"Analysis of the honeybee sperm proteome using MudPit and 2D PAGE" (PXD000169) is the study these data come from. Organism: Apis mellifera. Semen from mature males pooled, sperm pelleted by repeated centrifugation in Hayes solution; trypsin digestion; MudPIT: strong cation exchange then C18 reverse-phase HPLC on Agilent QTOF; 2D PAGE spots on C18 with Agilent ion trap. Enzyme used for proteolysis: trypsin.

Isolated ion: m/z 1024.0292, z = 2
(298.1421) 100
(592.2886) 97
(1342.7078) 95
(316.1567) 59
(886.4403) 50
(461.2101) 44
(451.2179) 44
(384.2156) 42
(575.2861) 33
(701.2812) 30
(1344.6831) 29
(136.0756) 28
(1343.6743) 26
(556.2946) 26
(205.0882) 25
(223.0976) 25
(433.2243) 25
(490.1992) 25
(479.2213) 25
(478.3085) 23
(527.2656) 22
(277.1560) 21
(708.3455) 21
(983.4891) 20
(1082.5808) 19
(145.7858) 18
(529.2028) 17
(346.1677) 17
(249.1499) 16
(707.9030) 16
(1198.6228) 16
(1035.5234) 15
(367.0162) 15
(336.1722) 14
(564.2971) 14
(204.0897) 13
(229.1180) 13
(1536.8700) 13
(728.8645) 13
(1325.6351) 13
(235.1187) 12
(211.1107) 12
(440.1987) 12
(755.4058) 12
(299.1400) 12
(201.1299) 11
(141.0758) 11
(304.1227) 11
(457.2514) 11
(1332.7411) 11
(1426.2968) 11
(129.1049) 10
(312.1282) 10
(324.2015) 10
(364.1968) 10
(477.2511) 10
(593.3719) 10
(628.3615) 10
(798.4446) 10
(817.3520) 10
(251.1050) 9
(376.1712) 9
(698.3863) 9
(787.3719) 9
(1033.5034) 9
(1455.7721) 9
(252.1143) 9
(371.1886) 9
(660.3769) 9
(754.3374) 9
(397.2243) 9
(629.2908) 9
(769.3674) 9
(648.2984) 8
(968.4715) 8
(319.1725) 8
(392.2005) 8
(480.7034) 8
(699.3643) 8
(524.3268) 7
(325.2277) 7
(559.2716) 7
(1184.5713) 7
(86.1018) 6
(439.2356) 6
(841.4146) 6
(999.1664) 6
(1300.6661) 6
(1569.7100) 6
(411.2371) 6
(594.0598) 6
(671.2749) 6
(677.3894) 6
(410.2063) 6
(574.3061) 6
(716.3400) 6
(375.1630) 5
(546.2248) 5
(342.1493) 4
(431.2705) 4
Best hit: DLSYLIPYNGNVAAVFYK (99%)
Molecular formula: C98H143N21O27 | Calculated mass: 2046.0462 Da | Precursor mass error: -1.2 ppm | Share of listed intensity explained: 39% | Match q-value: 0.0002 | From protein: Multiple inositol polyphosphate phosphatase 1 (100578307, A0A7M7G9X0) | Precursor neutral mass: 2046.044 Da | Termini: one end was not made by the enzyme | Residues whose order the peaks leave open: D1-L2, P7-Y8, N9-V12, F16-K18
Assigned peaks:
129.1049,y1-H2O
136.0756,imm Y
201.1299,a2
211.1107,b2-H2O
229.1180,b2
298.1421,b3-H2O
299.1400,b3-H2O M+1
316.1567,b3
364.1968,LSY internal
410.2063,VFY internal
439.2356,y3-H2O
451.2179,a4
457.2514,y3
461.2101,b4-H2O
479.2213,b4
556.2946,y4
574.3061,b5-H2O
592.2886,b5
698.3863,y6
1082.5808,y10
1325.6351,y12-NH3
1342.7078,y12
1455.7721,y13